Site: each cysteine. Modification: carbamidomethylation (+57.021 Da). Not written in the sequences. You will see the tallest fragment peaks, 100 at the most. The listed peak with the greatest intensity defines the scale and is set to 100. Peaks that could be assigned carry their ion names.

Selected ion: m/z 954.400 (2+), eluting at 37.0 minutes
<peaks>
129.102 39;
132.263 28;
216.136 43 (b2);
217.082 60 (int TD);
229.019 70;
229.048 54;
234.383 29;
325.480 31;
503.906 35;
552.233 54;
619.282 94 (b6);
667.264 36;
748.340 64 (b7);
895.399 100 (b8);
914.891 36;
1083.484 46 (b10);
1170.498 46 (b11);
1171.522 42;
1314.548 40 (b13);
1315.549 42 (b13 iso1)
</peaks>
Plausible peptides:
  KSCSGVEFSTSGSSNTDTG: 90%
Modified residues: only the fixed ones | Monoisotopic mass: 1906.7851 Da | Intensity explained: 54% | Cleavages seen: 7 of 18 | Protein's organism: Homo sapiens | Stretches of unproven order: K1-S2, C3-V6, S9-T10, G12-S13, S14-G19

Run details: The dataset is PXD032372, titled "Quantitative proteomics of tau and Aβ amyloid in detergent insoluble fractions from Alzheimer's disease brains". The sample under study is from Homo sapiens. 1% sarkosyl extraction of frontal cortex, 100,000g pellet, trypsin or Lys-N digestion, stable isotope labelled standards, label-free LC-MS/MS on Orbitrap. Conditions of this sample: material: frontal cortex; clinical group: Alzheimer's disease. Proteins were cut into peptides with Lys-N. Instrument: Orbitrap Eclipse, HCD.